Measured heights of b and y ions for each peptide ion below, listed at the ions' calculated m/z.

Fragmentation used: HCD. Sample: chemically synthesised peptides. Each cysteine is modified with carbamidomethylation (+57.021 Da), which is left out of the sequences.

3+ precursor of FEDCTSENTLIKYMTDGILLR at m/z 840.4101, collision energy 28
1122.056;1.000 (y19^2)
277.118;0.428 (b2)
934.003;0.405 (y16^2)
984.527;0.394 (y17^2)
1064.542;0.324 (y18^2)
1081.571;0.235 (y9)
392.145;0.199 (b3)
605.337;0.174 (y10^2)
787.467;0.172 (y7)
571.393;0.166 (y5)
918.508;0.157 (y8)
1209.666;0.149 (y10)
890.487;0.147 (y15^2)
1186.577;0.144 (y20^2)
175.119;0.118 (y1)
1322.750;0.085 (y11)
686.420;0.068 (y6)
825.966;0.037 (y14^2)
661.879;0.034 (y11^2)
552.176;0.030 (b4)

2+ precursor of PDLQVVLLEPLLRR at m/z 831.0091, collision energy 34
724.969;1.000 (y12^2)
454.230;0.303 (b4)
654.441;0.242 (y5)
553.298;0.225 (b5)
175.119;0.188 (y1)
213.087;0.184 (b2)
326.171;0.154 (b3)
1108.720;0.123 (y9)
1009.652;0.112 (y8)
652.366;0.108 (b6)
896.568;0.088 (y7)
765.451;0.082 (b7)
668.427;0.068 (y11^2)
783.484;0.065 (y6)
782.483;0.061 (y13^2)
1207.788;0.059 (y10)
1486.899;0.047 (b13)
554.864;0.038 (y9^2)
604.398;0.034 (y10^2)
878.535;0.031 (b8)
1007.577;0.026 (b9)
1335.847;0.016 (y11)
505.329;0.016 (y8^2)
331.220;0.015 (y2)
444.304;0.010 (y3)
1448.931;0.006 (y12)

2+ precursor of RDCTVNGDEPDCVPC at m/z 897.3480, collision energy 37
276.101;1.000 (y2)
179.048;0.421 (y1)
918.373;0.379 (b8)
1047.416;0.238 (b9)
1259.496;0.179 (b11)
1419.526;0.076 (b12)
746.325;0.054 (b6)
632.282;0.047 (b5)
272.135;0.033 (b2)
533.214;0.032 (b4)
375.170;0.027 (y3)
1518.595;0.023 (b13)

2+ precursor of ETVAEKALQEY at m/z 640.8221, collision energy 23
951.478;1.000 (y8)
182.081;0.687 (y1)
970.520;0.534 (b9)
880.441;0.513 (y7)
1050.547;0.493 (y9)
751.398;0.414 (y6)
311.124;0.402 (y2)
842.462;0.382 (b8)
550.285;0.326 (b10^2)
231.098;0.326 (b2)
1099.563;0.269 (b10)
439.182;0.239 (y3)
330.166;0.177 (b3)
525.777;0.124 (y9^2)
530.246;0.117 (b5)
401.203;0.116 (b4)
485.764;0.110 (b9^2)
729.378;0.107 (b7)
623.304;0.084 (y5)
476.243;0.047 (y8^2)
576.301;0.041 (y10^2)
658.341;0.033 (b6)
552.266;0.029 (y4)

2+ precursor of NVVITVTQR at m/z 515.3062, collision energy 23
816.494;1.000 (y7)
717.425;0.683 (y6)
214.119;0.534 (b2)
604.341;0.426 (y5)
313.187;0.403 (b3)
503.294;0.090 (y4)
426.271;0.088 (b4)
404.225;0.073 (y3)
408.751;0.053 (y7^2)
527.319;0.029 (b5)
303.178;0.018 (y2)
175.119;0.014 (y1)
359.216;0.008 (y6^2)
458.285;0.008 (y8^2)
727.435;0.007 (b7)
626.387;0.006 (b6)
302.674;0.003 (y5^2)

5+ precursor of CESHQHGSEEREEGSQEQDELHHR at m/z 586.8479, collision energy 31
717.981;1.000 (y18^3)
449.237;0.758 (y3)
175.119;0.700 (y1)
312.178;0.596 (y2)
623.247;0.591 (b16^3)
626.949;0.574 (y15^3)
562.321;0.550 (y4)
763.667;0.520 (y19^3)
390.148;0.519 (b6^2)
806.390;0.474 (y6)
346.185;0.465 (y5^2)
934.367;0.442 (b16^2)
580.561;0.441 (b15^3)
790.304;0.422 (b20^3)
225.122;0.408 (y3^2)
639.795;0.390 (y10^2)
467.728;0.370 (y7^2)
290.081;0.363 (b2)
747.290;0.333 (b19^3)
583.935;0.292 (y14^3)
698.974;0.286 (y17^3)
281.664;0.285 (y4^2)

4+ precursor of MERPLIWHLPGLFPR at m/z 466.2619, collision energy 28
686.398;1.000 (y6)
343.703;0.925 (y6^2)
272.172;0.675 (y2)
532.279;0.566 (b8^2)
665.858;0.534 (b11^2)
589.346;0.485 (y5)
588.821;0.361 (b9^2)
419.240;0.355 (y3)
577.667;0.250 (y14^3)
722.400;0.243 (b12^2)
926.492;0.221 (b7)
627.328;0.105 (b5)
175.119;0.101 (y1)
740.412;0.094 (b6)
799.482;0.077 (y7)
561.814;0.061 (y9^2)
210.124;0.061 (y3^2)
355.188;0.056 (b8^3)
444.241;0.050 (b11^3)
1176.635;0.050 (b9)
1063.551;0.047 (b8)
468.774;0.045 (y8^2)
136.589;0.037 (y2^2)
534.652;0.036 (y13^3)
417.191;0.035 (b3)
400.245;0.028 (y7^2)
314.168;0.024 (b5^2)
618.356;0.022 (y10^2)
463.749;0.020 (b7^2)
936.541;0.016 (y8)
392.883;0.015 (b9^3)
261.090;0.014 (b2)
637.347;0.011 (b10^2)
266.666;0.009 (y4^2)
209.099;0.008 (b3^2)
674.898;0.006 (y11^2)

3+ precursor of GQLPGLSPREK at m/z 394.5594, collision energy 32
442.253;1.000 (y8^2)
186.087;0.954 (b2)
786.447;0.866 (y7)
616.341;0.562 (y5)
529.309;0.387 (y4)
729.425;0.272 (y6)
147.113;0.139 (y1)
393.727;0.114 (y7^2)
883.500;0.082 (y8)
299.171;0.069 (b3)
308.674;0.067 (y5^2)
498.795;0.051 (y9^2)
365.216;0.035 (y6^2)
265.158;0.026 (y4^2)
432.257;0.022 (y3)

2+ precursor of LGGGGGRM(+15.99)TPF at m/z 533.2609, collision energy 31
263.139;1.000 (y2)
952.431;0.585 (y10)
803.383;0.425 (b9)
895.409;0.284 (y9)
171.113;0.240 (b2)
838.388;0.104 (y8)
781.366;0.103 (y7)
228.134;0.073 (b3)
724.345;0.061 (y6)
476.719;0.056 (y10^2)
448.208;0.053 (y9^2)
702.335;0.044 (b8)
364.187;0.040 (y3)
419.697;0.035 (y8^2)
402.195;0.035 (b9^2)
667.323;0.025 (y5)
285.156;0.023 (b4)
166.086;0.023 (y1)
450.721;0.023 (b10^2)
555.300;0.020 (b7)
351.671;0.019 (b8^2)
391.187;0.017 (y7^2)
342.177;0.004 (b5)

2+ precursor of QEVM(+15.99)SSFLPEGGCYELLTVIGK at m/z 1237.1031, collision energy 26
1535.777;1.000 (y14)
938.429;0.285 (b8)
317.218;0.147 (y3)
1648.861;0.146 (y15)
517.334;0.124 (y5)
1309.682;0.100 (y12)
825.345;0.100 (b7)
204.134;0.090 (y2)
416.287;0.074 (y4)
504.212;0.070 (b4)
630.419;0.063 (y6)
357.177;0.059 (b3)
1795.930;0.046 (y16)
743.503;0.045 (y7)
678.276;0.042 (b6)
591.244;0.039 (b5)
258.108;0.039 (b2)
768.392;0.035 (y14^2)
1252.661;0.031 (y11)
1882.962;0.027 (y17)
1164.524;0.021 (b10)
1969.994;0.021 (y18)
1438.725;0.019 (y13)
872.545;0.019 (y8)
1035.609;0.018 (y9)
1195.639;0.017 (y10)
1059.018;0.016 (y19^2)
824.934;0.016 (y15^2)
1221.546;0.015 (b11)
1108.552;0.013 (y20^2)
147.113;0.007 (y1)

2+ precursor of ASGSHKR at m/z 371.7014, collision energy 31
336.183;1.000 (y6^2)
584.326;0.705 (y5)
175.119;0.540 (y1)
292.667;0.431 (y5^2)
671.358;0.388 (y6)
264.156;0.229 (y4^2)
159.076;0.212 (b2)
440.273;0.210 (y3)
303.214;0.185 (y2)
527.305;0.183 (y4)

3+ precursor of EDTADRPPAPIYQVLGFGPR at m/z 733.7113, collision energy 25
646.367;1.000 (y6)
533.283;0.974 (y5)
745.436;0.612 (y7)
873.494;0.471 (y8)
953.432;0.423 (b9)
727.849;0.404 (b13^2)
623.851;0.359 (y11^2)
1036.557;0.359 (y9)
978.029;0.351 (y18^2)
777.383;0.300 (b14^2)
927.505;0.246 (y17^2)
1163.569;0.231 (b11)
891.986;0.225 (y16^2)
476.262;0.217 (y4)
329.193;0.187 (y3)
582.288;0.179 (b11^2)
245.077;0.161 (b2)
525.746;0.149 (b10^2)
663.820;0.145 (b12^2)
1035.542;0.142 (y19^2)
862.436;0.129 (b16^2)
175.119;0.118 (y1)
833.925;0.085 (b15^2)
756.422;0.075 (y14^2)
518.782;0.074 (y9^2)
272.172;0.072 (y2)

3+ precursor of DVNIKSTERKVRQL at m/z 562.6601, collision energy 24
622.875;1.000 (y10^2)
736.439;0.915 (y12^2)
558.828;0.558 (y9^2)
679.417;0.405 (y11^2)
329.146;0.354 (b3)
215.103;0.243 (b2)
400.267;0.108 (y6^2)
522.278;0.064 (b9^2)
442.230;0.064 (b4)
132.102;0.054 (y1)
643.425;0.033 (y5)

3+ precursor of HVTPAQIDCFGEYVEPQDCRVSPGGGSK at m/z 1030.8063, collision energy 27
1427.642;1.000 (y26^2)
1377.118;0.895 (y25^2)
237.135;0.889 (b2)
1344.632;0.439 (y13)
338.182;0.388 (b3)
502.751;0.364 (y10^2)
672.820;0.353 (y13^2)
1004.494;0.248 (y10)
502.262;0.213 (y6)
737.341;0.171 (y14^2)
1473.675;0.157 (y14)
1114.989;0.151 (y20^2)
862.442;0.146 (b8)
1429.137;0.135 (b26^2)
1229.044;0.126 (y22^2)
1172.502;0.114 (y21^2)
678.306;0.114 (b12^2)
868.407;0.110 (y16^2)
1328.592;0.090 (y24^2)
1746.779;0.085 (b15)
961.439;0.083 (y18^2)
1477.176;0.067 (y27^2)